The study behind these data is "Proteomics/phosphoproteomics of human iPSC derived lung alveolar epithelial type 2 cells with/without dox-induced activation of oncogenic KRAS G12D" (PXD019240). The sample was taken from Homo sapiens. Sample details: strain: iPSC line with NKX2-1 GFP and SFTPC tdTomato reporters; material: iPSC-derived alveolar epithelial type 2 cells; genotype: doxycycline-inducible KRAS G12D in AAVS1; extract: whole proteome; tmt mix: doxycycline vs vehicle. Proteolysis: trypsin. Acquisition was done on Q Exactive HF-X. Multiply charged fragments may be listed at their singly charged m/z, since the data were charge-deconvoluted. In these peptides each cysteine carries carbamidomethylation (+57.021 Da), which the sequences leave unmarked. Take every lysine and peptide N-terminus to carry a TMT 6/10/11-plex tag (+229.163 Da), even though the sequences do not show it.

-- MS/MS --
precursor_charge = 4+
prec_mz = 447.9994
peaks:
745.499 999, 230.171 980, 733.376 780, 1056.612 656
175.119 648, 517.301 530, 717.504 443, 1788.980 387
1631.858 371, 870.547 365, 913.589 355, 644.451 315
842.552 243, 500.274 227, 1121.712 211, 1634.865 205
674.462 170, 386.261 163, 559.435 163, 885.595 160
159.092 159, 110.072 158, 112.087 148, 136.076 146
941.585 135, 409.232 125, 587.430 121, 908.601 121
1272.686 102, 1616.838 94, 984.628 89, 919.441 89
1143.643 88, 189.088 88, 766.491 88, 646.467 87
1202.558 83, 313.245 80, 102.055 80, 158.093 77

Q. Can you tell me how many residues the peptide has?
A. It contains 11 residues.

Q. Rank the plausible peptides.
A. KGPEADSEWRR, probability 99%

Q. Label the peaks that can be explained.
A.
175.119  y1
517.301  y3
733.376  y5
919.441  y7
1202.558  y10
587.430  b1
644.451  b2
870.547  b4
941.585  b5
1056.612  b6
1143.643  b7
1272.686  b8
158.093  y1-NH3
500.274  y3-NH3
559.435  a1
842.552  a4
913.589  a5
1788.980  prec
102.055  E immonium
112.087  R-NH3 immonium
159.092  W immonium
230.171  intact tag

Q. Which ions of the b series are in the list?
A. b1, b2, b4, b5, b6, b7 and b8.